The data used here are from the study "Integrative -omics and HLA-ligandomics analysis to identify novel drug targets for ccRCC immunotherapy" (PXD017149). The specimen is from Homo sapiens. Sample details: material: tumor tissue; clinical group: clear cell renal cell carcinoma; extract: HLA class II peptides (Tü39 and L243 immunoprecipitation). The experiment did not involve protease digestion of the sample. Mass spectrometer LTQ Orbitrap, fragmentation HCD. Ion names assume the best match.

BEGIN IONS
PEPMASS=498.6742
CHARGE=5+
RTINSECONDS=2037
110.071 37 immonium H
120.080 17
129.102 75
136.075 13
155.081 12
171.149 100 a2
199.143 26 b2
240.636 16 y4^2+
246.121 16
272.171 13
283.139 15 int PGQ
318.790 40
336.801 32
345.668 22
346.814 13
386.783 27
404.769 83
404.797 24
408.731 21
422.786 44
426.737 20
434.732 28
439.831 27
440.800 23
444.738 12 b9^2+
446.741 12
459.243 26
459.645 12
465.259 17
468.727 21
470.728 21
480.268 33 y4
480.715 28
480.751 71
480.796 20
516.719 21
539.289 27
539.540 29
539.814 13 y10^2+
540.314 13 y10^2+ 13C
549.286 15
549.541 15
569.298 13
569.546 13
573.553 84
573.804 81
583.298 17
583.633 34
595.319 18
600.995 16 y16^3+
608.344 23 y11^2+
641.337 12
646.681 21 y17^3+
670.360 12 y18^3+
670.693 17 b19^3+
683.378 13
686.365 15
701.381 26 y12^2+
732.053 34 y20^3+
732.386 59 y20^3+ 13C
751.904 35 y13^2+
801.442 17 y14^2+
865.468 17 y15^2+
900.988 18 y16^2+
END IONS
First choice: VVPGQAHAQVTWHKRGGSLPARH - 0.99
PTMs: none
Chemical formula: C110H173N39O28
Theoretical neutral mass: 2488.3312 Da
Matched intensity: 32%
Backbone bonds with an ion: 12 of 22
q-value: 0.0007
Protein: Basement membrane-specific heparan sulfate proteoglycan core protein (HSPG2, P98160)
Residues: 2174-2196
Measured neutral mass: 2488.335 Da